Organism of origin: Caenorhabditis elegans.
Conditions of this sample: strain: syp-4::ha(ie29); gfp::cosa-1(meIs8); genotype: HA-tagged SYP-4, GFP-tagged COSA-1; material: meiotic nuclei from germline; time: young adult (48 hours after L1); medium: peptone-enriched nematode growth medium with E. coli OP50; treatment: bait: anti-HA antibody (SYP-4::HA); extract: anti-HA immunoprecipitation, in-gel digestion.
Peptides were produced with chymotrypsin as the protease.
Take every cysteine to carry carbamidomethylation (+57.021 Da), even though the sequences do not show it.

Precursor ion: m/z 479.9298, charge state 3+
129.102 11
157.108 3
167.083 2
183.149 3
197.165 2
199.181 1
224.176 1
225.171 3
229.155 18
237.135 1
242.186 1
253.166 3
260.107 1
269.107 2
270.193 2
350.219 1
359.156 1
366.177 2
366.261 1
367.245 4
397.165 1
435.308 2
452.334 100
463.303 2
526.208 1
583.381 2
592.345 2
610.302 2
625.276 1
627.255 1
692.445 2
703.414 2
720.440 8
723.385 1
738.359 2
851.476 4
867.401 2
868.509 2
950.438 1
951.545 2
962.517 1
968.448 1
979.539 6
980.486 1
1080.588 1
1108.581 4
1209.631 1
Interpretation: KLLEVHMQETPL (very strong)
Modifications: none; Theoretical neutral mass: 1436.7697 Da; Error: -1.5 ppm; Matched intensity: 27%; Protein: Probable mitochondrial import inner membrane translocase subunit tin-44 (tin-44, O02161); Residues: 412-423; Species: Caenorhabditis elegans; Observed mass: 1436.768 Da
Interpreted peaks:
b2-H2O 224.176
y2 229.155
b2 242.186
int(QET) 359.156
int(EVH) 366.177
int(HMQ) 397.165
int(HMQE) 526.208
b5 583.381
a6 692.445
b6-NH3 703.414
b6 720.440
b7 851.476
a8 951.545
b8-NH3 962.517
b8 979.539
a9 1080.588
b9 1108.581
b10 1209.631